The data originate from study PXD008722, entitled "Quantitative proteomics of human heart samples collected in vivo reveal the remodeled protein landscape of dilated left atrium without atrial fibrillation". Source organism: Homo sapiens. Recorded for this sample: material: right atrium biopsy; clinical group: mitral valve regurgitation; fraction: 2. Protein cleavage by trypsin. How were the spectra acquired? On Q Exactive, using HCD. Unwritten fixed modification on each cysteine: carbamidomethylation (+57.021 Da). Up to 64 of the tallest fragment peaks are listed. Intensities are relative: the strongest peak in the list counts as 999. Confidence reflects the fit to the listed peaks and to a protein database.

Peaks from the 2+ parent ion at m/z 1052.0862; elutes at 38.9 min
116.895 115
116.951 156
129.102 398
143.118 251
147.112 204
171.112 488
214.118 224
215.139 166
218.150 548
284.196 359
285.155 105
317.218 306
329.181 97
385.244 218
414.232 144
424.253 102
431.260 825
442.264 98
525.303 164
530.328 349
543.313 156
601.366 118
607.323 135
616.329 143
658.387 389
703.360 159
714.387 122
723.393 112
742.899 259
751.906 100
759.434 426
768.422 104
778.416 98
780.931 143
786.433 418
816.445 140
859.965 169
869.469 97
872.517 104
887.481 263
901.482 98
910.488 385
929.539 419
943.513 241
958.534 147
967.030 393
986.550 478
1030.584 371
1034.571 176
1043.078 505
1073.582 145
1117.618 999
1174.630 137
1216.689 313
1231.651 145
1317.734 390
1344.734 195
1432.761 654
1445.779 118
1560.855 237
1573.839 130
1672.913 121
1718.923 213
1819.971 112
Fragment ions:
y12	1117.618
y4	431.260
y15	1432.761
y2	218.150
parent-18(2+)	1043.078
b2	171.112
b10	986.550
y8	759.434
y10	929.539
b8	786.433
y1-18	129.102
y20(2+)	967.030
y14	1317.734
y7	658.387
y19(2+)	910.488
y11	1030.584
b3	284.196
y5	530.328
y13	1216.689
y3	317.218
b9	887.481
b16-18(2+)	742.899
a2	143.118
b20(2+)	943.513
y16	1560.855
int(VN)	214.118
b4	385.244
y18	1718.923
y1	147.112
b14	1344.734
y18(2+)	859.965
int(LT)	215.139
b6-18	525.303
b6	543.313
b13	1231.651
b11	1073.582
y4-17	414.232
b13(2+)	616.329
y16(2+)	780.931
b12	1174.630
b13-18(2+)	607.323
b17	1573.839
b15-18(2+)	714.387
b18	1672.913
b15	1445.779
y6	601.366
b15(2+)	723.393
y19	1819.971
int(AVN)	285.155
b8-18	768.422
y9	872.517
b5-18	424.253
b16(2+)	751.906
b17-18(2+)	778.416
b5	442.264
y19-18(2+)	901.482
b9-18	869.469
int(GLTG)	329.181
Peptide: AVLTGTKDTVSTGLTGAVNVAK
Posterior probability: 0.99
Could also be: n/a
Modified residues: none | Formula: C90H159N25O32 | Monoisotopic mass: 2102.1583 Da | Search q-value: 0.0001 | From protein: Perilipin-4 (PLIN4, Q96Q06) | Precursor neutral mass: 2102.158 Da | Order not shown by the fragments: A1-V2